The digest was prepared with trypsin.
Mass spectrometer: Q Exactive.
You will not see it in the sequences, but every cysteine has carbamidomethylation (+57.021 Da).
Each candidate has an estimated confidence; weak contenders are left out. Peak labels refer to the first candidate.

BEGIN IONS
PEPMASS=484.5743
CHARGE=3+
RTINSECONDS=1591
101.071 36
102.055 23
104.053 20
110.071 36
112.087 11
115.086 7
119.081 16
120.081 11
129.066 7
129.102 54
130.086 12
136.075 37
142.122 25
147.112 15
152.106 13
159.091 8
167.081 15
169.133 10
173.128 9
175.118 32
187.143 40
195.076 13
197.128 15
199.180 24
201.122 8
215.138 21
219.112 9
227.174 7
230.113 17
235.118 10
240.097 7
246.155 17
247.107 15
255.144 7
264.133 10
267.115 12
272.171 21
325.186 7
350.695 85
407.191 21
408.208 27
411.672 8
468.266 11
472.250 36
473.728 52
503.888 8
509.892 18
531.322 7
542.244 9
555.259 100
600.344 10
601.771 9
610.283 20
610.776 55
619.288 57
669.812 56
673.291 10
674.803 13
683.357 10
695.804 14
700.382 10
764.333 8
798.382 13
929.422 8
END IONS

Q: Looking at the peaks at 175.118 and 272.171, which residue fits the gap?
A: gap=97.053; residue=proline (P); residue mass=97.053

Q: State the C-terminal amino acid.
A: Arginine, symbol R.

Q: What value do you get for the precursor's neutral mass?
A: Neutral mass: 1450.701 Da; formula: (m/z − 1.00728) × 3.

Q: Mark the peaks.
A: y1 +R (175.118); y2 +P (272.171); y6 (700.382); y6++ (350.695); y7++ +D (408.208); y8++ +M (473.728); y9++ +Y (555.259); y10++ +Q (619.288); y11++ +T (669.812); b2 +LT (215.138); y2-NH3 (255.144); y4-NH3 (468.266); y6-NH3 (683.357); y7-NH3 (798.382); y8-NH3 (929.422); y10-H2O++ (610.283); y10-NH3++ (610.776); b2-H2O (197.128); b3-H2O (325.186); a2 (187.143); internal TQ (230.113); Imm-Q (101.071); Imm-M (104.053); Imm-R-NH3 (112.087); Imm-Y (136.075)

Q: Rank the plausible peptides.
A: LTQYMDSQGRPR
Match confidence: 99%
Other contenders: none

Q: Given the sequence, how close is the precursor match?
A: Computed m/z 484.5735, giving +1.6 ppm error.

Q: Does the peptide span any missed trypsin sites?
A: Zero missed sites.

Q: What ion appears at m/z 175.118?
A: The annotation at m/z 175.118 is y1, which stands for the last residue (R), charge 1+.

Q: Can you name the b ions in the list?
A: b2.